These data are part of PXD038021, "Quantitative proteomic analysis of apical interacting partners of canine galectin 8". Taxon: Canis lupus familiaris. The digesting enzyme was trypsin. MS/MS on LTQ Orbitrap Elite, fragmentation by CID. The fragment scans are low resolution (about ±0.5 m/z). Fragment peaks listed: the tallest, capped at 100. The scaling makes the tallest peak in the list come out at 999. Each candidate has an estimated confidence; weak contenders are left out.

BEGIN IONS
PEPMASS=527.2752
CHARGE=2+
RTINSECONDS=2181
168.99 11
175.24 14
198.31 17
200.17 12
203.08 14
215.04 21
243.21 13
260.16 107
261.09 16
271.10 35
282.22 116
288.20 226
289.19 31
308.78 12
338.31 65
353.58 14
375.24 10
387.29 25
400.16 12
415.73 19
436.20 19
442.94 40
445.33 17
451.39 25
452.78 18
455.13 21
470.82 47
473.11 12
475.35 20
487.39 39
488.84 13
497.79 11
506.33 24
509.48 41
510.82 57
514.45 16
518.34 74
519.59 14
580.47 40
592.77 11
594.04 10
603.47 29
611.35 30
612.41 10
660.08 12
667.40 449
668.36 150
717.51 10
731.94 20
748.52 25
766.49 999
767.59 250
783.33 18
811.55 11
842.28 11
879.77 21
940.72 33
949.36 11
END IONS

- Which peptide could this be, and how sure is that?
  LC[+71.0371]VSEIYR - 90%

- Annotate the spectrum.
  260.16 → a2
288.20 → b2
338.31 → y2
387.29 → b3
451.39 → y3
470.82 → y7(2+)
518.34 → precursor-18(2+)
580.47 → y4
603.47 → b5
667.40 → y5
668.36 → y5 isotope
748.52 → y6-18
766.49 → y6
767.59 → y6 isotope

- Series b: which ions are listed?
  b2, b3 and b5.

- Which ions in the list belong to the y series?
  y2, y3, y4, y5, y6 and y7.

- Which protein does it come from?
  Tyrosine-protein kinase receptor (IGF1R, A0A8C0Z5V2), residues 512 to 519.

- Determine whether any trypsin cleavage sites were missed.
  None present.